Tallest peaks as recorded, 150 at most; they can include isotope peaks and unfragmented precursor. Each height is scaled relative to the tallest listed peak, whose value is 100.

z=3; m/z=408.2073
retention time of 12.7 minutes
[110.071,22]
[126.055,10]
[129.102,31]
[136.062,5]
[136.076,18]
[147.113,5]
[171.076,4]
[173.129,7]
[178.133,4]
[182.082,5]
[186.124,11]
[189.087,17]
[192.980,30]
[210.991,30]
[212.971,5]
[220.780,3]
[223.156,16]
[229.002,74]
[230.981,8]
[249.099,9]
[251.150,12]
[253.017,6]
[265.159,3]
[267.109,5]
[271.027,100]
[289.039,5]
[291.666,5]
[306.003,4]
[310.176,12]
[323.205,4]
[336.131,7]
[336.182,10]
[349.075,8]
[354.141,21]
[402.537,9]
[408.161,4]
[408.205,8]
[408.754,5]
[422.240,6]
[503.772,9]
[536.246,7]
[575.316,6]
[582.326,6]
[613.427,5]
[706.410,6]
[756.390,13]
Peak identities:
110.07,imm. H
136.08,imm. Y
182.08,y1+
189.09,a2+
291.67,y5++
310.18,y2+
336.13,b3-H2O+
336.18,y9+++
354.14,b3+
402.54,precursor-NH3+++
408.21,precursor+++
503.77,y9++
536.25,b5-H2O+
582.33,y5+
756.39,y7+
Best hit: SEHISSSGKKY (99%)
Formula: C52H83N15O19 | Monoisotopic mass: 1221.5990 Da | Precursor error: +0.9 ppm | Explained intensity: 28% | Cleavages seen: 6 of 10 | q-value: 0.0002 | Protein: WW domain-containing adapter protein with coiled-coil (WAC, Q9BTA9) | Neutral mass: 1221.600 Da | Stretches of unproven order: S1-E2, S7-K9

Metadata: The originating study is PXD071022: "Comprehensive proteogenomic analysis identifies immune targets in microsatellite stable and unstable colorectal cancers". Sample source (organism): Homo sapiens. The sample: material: primary tumor tissue (sigmoid colon); clinical group: colon adenocarcinoma; extract: HLA class I peptides (W6/32 immunoprecipitation). Sample preparation did not include digestion with a protease. Acquisition instrument: Orbitrap Ascend.